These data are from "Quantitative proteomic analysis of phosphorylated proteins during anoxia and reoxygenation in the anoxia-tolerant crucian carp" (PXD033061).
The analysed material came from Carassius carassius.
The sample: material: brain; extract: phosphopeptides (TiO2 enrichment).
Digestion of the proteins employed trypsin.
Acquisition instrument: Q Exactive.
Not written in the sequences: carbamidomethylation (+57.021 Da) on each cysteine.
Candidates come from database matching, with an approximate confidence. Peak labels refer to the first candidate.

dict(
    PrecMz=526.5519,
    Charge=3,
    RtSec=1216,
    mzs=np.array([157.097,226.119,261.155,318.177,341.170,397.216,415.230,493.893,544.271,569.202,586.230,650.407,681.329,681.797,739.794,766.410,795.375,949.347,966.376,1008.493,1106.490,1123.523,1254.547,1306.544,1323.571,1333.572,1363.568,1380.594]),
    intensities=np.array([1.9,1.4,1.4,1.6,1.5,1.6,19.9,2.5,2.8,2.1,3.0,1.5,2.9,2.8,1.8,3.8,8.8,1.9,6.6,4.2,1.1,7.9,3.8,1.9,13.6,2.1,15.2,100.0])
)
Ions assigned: 1380.59 y14-H3PO4 | 415.23 y5 | 1323.57 y13-H3PO4 | 795.38 y8 | 1123.52 y11 | 1008.49 y10 | 1254.55 y12 | 586.23 b6-H3PO4 | 681.33 y7 | 544.27 y6 | 493.89 precursor-H3PO4+++ | 1333.57 b14-H3PO4 | 157.10 b2 | 739.79 y14++ | 318.18 y4 | 341.17 y7++ | 261.16 y3 | 226.12 b3-H3PO4 | 1106.49 y11-NH3
Assignment: VGS(ph)MDNVNHEPGGGK
Estimated confidence: secure, 99%
Modified residues: phosphorylation on S3 | Formula: C60H97N20O26PS | Theoretical neutral mass: 1576.6341 Da | Precursor mass error: -0.2 ppm | Intensity explained: 83% | Cleavages seen: 11 of 14 | From protein: Microtubule-associated protein (LOC113042654, A0A6P6JD67) | Location: 1168-1182 | Neutral mass: 1576.634 Da | Order taken from the database: N6-V7, G13-K15